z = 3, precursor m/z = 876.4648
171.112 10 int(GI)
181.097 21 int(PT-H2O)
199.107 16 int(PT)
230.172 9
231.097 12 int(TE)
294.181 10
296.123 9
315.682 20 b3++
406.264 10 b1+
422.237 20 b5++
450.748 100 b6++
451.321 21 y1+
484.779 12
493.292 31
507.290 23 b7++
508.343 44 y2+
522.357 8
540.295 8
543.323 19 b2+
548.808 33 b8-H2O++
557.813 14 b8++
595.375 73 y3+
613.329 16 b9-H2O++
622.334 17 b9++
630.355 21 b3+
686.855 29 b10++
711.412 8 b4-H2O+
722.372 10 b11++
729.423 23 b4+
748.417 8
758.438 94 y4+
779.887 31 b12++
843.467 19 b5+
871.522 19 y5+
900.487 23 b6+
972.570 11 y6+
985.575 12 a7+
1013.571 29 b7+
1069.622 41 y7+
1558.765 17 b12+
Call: [TMTpro]-THSVNGITEEADPTIYSGK[TMTpro]
Estimated confidence: secure
Modified residues: a TMTpro tag on the N-terminus and a TMTpro tag on K19
Formula: C102[13C]14H185N25[15N]4O39
Mass error: -0.4 ppm
Intensity explained: 90%
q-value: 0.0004
Source protein: Cold shock domain-containing protein E1 (CSDE1, O75534)
Measured neutral mass: 2626.373 Da

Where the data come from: Origin (species): Homo sapiens. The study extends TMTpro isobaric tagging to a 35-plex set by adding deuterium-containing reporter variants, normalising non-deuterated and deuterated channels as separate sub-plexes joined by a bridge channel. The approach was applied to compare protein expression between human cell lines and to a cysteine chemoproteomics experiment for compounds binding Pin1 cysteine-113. Experimental condition: material: cells. Digestion enzyme: trypsin. Which fragmentation method? HCD.